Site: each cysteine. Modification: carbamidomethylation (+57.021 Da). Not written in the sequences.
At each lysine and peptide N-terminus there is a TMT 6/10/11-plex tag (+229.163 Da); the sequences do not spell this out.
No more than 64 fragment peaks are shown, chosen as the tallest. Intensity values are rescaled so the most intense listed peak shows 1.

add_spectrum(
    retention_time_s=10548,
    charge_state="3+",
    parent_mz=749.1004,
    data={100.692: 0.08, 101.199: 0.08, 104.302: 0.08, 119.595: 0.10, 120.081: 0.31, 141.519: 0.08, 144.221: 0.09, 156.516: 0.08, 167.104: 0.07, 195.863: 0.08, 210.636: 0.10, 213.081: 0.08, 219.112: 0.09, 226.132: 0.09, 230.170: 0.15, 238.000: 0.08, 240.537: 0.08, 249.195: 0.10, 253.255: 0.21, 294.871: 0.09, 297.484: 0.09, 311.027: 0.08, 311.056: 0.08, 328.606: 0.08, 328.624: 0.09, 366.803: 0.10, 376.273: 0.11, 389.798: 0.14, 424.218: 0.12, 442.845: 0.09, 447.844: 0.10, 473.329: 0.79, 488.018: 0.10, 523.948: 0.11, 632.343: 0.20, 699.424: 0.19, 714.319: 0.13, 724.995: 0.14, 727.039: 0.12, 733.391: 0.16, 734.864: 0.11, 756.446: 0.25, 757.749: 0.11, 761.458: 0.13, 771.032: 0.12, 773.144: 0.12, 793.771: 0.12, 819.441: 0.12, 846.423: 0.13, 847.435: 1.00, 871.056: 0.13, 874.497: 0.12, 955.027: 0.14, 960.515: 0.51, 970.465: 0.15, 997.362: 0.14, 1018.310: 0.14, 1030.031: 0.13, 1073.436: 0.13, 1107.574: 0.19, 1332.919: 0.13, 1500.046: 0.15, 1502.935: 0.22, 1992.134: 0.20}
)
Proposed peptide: SISDTNIFAVVIGPEPK [99%]
Modifications: only the fixed ones
Chemical formula: C97[13C]8H171N21[15N]2O30
Precursor error: +1.0 ppm
Explained intensity: 40%
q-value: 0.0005
From protein: VWFA domain-containing protein (MGAL_10B006511, A0A8B6CSF4)
Organism: Mytilus galloprovincialis
Measured neutral mass: 2244.279 Da
Stretches of unproven order: S1-D4, A9-I12, P14-E15
Explained peaks: imm F at 120.08, cleaved tag at 230.17, y1 at 376.27, y2 at 473.33, b4 at 632.34, y4 at 699.42, b5 at 733.39, y5 at 756.45, a6 at 819.44, b6 at 847.44, b7 at 960.52, b8 at 1107.57

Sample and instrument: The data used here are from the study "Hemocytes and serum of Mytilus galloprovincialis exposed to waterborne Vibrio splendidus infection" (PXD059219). The biological source of the sample is Mytilus galloprovincialis. Hemolymph pools centrifuged into hemocytes and serum; urea/thiourea/CHAPS lysis, acetone precipitation, TCEP/IAA, trypsin digestion; TMT-10plex labelling (5 control, 5 infected), high-pH reversed-phase fractionation into 8 fractions; nanoLC-MS/MS on LTQ-Orbitrap Elite. Experimental condition: run type: fraction series; material: hemocytes; tmt mix: 5 control and 5 Vibrio splendidus infected pools; fraction: high pH fraction 6. The proteins had been digested by trypsin. Spectra were acquired on LTQ Orbitrap Elite.